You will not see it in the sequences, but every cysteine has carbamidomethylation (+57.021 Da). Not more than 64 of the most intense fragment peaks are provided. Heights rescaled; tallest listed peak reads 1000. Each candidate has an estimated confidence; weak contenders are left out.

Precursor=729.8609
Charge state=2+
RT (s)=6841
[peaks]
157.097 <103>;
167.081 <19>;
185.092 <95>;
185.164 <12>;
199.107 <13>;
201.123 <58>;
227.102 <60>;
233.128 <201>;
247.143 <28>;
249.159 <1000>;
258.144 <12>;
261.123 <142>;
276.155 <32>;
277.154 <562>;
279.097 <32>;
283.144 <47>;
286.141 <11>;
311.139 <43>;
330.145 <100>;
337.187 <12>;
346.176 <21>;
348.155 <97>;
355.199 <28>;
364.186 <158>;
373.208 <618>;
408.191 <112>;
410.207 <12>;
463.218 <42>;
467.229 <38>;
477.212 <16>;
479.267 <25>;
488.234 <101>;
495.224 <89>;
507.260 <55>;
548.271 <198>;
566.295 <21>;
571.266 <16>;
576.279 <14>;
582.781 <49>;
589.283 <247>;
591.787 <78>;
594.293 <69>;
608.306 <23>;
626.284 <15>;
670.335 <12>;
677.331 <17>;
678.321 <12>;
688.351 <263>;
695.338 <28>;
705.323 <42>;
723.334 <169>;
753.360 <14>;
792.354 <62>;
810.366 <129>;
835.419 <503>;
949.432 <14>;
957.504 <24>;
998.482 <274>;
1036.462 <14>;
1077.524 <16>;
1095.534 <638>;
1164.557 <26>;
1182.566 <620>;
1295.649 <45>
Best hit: YLSPYFVTDPEK
Reliability: 99%
Next best: none
Modified residues: none
Intensity explained: 92%
Cleavages seen: 10 of 11
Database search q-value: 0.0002
Protein: Chaperonin GroEL (groEL, O67943)
Location: 199-210
Taxon: Aquifex aeolicus
Precursor neutral mass: 1457.707 Da
Cleavage: one end was not made by the enzyme
Identified fragments:
* 276.155 = y(2) +EK
* 373.208 = y(3) +P
* 488.234 = y(4) +D
* 589.283 = y(5) +T
* 688.351 = y(6) +V
* 835.419 = y(7) +F
* 998.482 = y(8) +Y
* 1095.534 = y(9) +P
* 548.271 = y(9)++
* 1182.566 = y(10) +S
* 591.787 = y(10)++
* 1295.649 = y(11) +L
* 277.154 = b(2) +YL
* 364.186 = b(3) +S
* 258.144 = y(2)-H2O
* 355.199 = y(3)-H2O
* 571.266 = y(5)-H2O
* 670.335 = y(6)-H2O
* 1077.524 = y(9)-H2O
* 1164.557 = y(10)-H2O
* 582.781 = y(10)-H2O++
* 346.176 = b(3)-H2O
* 753.360 = b(6)-H2O
* 249.159 = a(2)
* 157.097 = int. SP-CO
* 167.081 = int. SP-H2O
* 185.092 = int. SP
* 199.107 = int. PE-CO
* 201.123 = int. LS
* 227.102 = int. PE
* 233.128 = int. PY-CO
* 247.143 = int. FV
* 261.123 = int. PY
* 283.144 = int. YF-CO
* 311.139 = int. YF
* 330.145 = int. SPY-H2O
* 348.155 = int. SPY
* 408.191 = int. PYF
* 410.207 = int. YFV
* 463.218 = int. FVTD
* 495.224 = int. SPYF
* 507.260 = int. PYFV
* 608.306 = int. PYFVT
* 723.334 = int. PYFVTD

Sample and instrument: Sample: Aquifex aeolicus. The sample: strain: VF5; material: cells; medium: SME mineral medium with thiosulfate under H2/CO2; time: late exponential phase; extract: total protein extract (5% SDS), S-Trap digestion. The protease used was trypsin. Instrument and fragmentation method: Q Exactive, HCD.